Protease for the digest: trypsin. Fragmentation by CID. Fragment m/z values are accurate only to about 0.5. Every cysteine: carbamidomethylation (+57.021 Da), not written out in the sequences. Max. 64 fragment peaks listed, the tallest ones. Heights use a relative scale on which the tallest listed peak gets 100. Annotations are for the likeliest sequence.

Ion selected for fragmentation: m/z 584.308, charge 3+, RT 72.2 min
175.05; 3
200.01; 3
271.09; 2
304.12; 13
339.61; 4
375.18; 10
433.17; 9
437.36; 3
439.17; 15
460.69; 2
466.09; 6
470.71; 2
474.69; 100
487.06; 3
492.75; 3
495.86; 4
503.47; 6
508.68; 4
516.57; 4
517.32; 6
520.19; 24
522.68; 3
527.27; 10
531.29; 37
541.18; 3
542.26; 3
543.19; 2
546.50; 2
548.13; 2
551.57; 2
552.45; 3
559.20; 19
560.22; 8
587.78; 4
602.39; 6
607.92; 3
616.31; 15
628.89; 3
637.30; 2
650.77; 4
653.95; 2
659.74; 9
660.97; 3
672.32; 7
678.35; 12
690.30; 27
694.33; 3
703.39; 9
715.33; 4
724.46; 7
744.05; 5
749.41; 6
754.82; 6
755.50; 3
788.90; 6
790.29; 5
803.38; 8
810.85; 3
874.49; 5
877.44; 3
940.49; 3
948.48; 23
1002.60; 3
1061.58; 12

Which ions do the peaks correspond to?
175.05 is y1; 304.12 is y2; 339.61 is b6^2; 375.18 is b7^2; 433.17 is y3; 439.17 is b8^2; 474.69 is b9^2; 520.19 is y4; 531.29 is b10^2; 559.20 is y5-18; 587.78 is b11^2; 616.31 is b12^2; 659.74 is b13^2; 672.32 is y6-18; 678.35 is b6; 690.30 is y6; 724.46 is b14^2; 749.41 is b7; 788.90 is b15^2; 803.38 is y7; 874.49 is y8; 877.44 is b8; 948.48 is b9; 1002.60 is y9; 1061.58 is b10

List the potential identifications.
#1 HDIAQIAQALLGSEER, probability 99%